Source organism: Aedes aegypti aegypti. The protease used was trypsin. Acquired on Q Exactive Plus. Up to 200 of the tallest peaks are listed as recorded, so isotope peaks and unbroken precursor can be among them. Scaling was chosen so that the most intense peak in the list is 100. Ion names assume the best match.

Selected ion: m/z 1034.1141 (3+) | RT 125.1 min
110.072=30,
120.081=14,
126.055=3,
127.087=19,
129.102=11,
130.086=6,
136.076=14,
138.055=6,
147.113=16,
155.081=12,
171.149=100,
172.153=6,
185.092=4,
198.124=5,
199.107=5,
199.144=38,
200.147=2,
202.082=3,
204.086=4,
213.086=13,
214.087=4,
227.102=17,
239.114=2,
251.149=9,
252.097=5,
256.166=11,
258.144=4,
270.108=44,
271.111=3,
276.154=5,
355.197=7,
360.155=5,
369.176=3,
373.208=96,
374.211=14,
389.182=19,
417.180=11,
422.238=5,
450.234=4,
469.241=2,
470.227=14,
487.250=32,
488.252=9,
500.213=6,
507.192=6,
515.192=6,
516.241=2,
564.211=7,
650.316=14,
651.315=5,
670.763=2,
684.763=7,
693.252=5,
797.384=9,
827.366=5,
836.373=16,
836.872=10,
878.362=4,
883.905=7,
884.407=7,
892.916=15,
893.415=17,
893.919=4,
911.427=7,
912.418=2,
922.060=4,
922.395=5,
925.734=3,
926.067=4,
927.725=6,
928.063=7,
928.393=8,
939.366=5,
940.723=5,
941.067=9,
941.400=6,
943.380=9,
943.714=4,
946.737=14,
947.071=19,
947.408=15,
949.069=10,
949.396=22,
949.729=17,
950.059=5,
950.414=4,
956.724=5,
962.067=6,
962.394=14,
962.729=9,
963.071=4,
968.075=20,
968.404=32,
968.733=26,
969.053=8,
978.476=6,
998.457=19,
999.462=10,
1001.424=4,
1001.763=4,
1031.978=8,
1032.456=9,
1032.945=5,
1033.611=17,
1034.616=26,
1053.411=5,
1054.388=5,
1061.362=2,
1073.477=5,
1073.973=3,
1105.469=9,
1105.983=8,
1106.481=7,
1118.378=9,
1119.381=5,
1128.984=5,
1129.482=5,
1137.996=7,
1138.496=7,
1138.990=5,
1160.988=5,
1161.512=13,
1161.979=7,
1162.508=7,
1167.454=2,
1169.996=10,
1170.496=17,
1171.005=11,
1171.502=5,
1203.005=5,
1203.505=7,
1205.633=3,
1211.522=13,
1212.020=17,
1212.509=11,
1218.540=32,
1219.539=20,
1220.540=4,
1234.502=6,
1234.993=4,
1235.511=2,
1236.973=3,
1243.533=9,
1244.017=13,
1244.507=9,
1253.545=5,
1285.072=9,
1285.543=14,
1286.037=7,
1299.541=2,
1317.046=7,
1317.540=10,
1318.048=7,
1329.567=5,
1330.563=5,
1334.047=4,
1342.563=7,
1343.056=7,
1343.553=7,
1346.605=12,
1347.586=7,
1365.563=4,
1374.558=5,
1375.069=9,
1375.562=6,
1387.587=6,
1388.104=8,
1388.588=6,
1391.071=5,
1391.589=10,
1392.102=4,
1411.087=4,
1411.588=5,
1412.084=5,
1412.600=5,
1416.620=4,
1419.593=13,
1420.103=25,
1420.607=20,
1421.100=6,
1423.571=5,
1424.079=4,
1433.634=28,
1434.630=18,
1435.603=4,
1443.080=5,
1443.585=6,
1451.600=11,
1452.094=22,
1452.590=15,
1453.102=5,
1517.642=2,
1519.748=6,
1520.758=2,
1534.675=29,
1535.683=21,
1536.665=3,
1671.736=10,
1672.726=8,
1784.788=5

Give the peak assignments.
- y1 +K, 147.113
- y2 +E, 276.154
- y3 +P, 373.208
- y4 +N, 487.250
- y5 +Y, 650.316
- y6 +F, 797.384
- y7 +N, 911.427
- y8 +S, 998.457
- y9 +Y, 1161.512
- y10 +G, 1218.540
- y11 +Q, 1346.605
- y12 +S, 1433.634
- y13 +T, 1534.675
- y14 +H, 1671.736
- y14++, 836.373
- y15++ +L, 892.916
- y18++ +M[Oxidation]YD, 1105.469
- y19++ +E, 1169.996
- y21++ +FM[Oxidation], 1317.046
- y22++ +D, 1374.558
- y24++ +GP, 1451.600
- y24+++, 968.075
- b2 +VV, 199.144
- b3 +G, 256.166
- y1-H2O, 129.102
- y1-NH3, 130.086
- y2-H2O, 258.144
- y3-H2O, 355.197
- y4-H2O, 469.241
- y4-NH3, 470.227
- y11-NH3, 1329.567
- y12-NH3, 1416.620
- y13-NH3, 1517.642
- y14-H2O++, 827.366
- y15-H2O++, 883.905
- y18-CH4SO++, 1073.477
- y19-CH4SO++, 1137.996
- y19-H2O++, 1160.988
- y20-H2O++, 1234.502
- y22-CH4SO++, 1342.563
- y22-H2O++, 1365.563
- y24-CH4SO++, 1419.593
- y24-NH3++, 1443.080
- b5-H2O, 450.234
- a2, 171.149
- int GP-CO, 127.087
- int GP, 155.081
- int PD-CO, 185.092
- int PE-CO, 199.107
- int SN, 202.082
- int PD, 213.086
- int PE, 227.102
- int HT, 239.114
- int LH, 251.149
- int GPD, 270.108
- int PDF, 360.155
- int VGPD, 369.176
- int GPDF, 417.180
- int PDFM[Oxidation], 507.192
- imm. H, 110.072
- imm. F, 120.081
- imm. Y, 136.076
- a2 isotope, 172.153
- b2 isotope, 200.147
- int GPD isotope, 271.111
- y3 isotope, 374.211
- y4 isotope, 488.252
- y5 isotope, 651.315
- y14++ isotope, 836.872
- y15-H2O++ isotope, 884.407
- y15++ isotope, 893.415
- y15++ 2nd isotope, 893.919
- y24+++ isotope, 968.404
- y24+++ 2nd isotope, 968.733
- y8 isotope, 999.462
- y18-CH4SO++ isotope, 1073.973
- y19-CH4SO++ isotope, 1138.496
- y19-CH4SO++ 2nd isotope, 1138.990
- y9 isotope, 1162.508
- y19++ isotope, 1170.496
- y19++ 2nd isotope, 1171.005
- y19++ 3rd isotope, 1171.502
- y10 isotope, 1219.539
- y10 2nd isotope, 1220.540
- y20-H2O++ isotope, 1234.993
- y21++ isotope, 1317.540
- y21++ 2nd isotope, 1318.048
- y11-NH3 isotope, 1330.563
- y22-CH4SO++ isotope, 1343.056
- y22-CH4SO++ 2nd isotope, 1343.553
- y22++ isotope, 1375.069
- y22++ 2nd isotope, 1375.562
- y24-CH4SO++ isotope, 1420.103
- y24-CH4SO++ 2nd isotope, 1420.607
- y24-CH4SO++ 3rd isotope, 1421.100
- y12 isotope, 1434.630
- y24-NH3++ isotope, 1443.585
- y24++ isotope, 1452.094
- y24++ 2nd isotope, 1452.590
- y24++ 3rd isotope, 1453.102
- y13 isotope, 1535.683
- y14 isotope, 1672.726

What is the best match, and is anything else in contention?
VVGPDFM[Oxidation]EM[Oxidation]YDLHTSQGYSNFYNPEK (0.99)